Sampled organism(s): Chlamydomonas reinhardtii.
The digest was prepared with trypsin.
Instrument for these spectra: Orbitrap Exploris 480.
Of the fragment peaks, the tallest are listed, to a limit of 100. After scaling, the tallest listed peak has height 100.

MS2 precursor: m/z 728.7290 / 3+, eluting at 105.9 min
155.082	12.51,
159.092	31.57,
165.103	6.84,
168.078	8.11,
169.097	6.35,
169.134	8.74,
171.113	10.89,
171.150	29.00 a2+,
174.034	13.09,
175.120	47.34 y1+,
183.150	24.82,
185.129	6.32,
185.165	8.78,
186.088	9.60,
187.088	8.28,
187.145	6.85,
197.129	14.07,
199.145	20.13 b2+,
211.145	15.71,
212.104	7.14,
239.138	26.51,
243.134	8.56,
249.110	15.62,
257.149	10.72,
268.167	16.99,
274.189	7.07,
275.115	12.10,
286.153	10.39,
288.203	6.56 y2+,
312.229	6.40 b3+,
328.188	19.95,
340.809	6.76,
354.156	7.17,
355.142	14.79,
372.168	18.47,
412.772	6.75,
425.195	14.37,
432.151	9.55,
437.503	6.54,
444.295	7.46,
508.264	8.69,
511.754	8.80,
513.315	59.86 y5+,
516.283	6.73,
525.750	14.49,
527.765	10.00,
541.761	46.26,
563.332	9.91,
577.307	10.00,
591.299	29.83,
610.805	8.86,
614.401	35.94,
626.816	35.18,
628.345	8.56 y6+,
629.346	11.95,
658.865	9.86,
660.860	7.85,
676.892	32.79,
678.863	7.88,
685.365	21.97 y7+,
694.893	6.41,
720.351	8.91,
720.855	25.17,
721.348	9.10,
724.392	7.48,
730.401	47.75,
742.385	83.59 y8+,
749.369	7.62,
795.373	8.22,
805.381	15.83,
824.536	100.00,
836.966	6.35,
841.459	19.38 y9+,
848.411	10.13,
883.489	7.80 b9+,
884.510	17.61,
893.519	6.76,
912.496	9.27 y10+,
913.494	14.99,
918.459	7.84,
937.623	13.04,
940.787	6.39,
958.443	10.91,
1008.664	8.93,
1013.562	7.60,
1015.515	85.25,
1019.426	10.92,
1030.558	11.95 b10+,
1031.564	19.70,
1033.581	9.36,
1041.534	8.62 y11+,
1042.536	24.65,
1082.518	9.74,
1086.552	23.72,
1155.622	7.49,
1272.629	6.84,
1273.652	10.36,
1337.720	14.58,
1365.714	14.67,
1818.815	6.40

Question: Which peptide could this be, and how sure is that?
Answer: VVITDLAGNFIEAVGGN[Deamidated]GPALR (very high)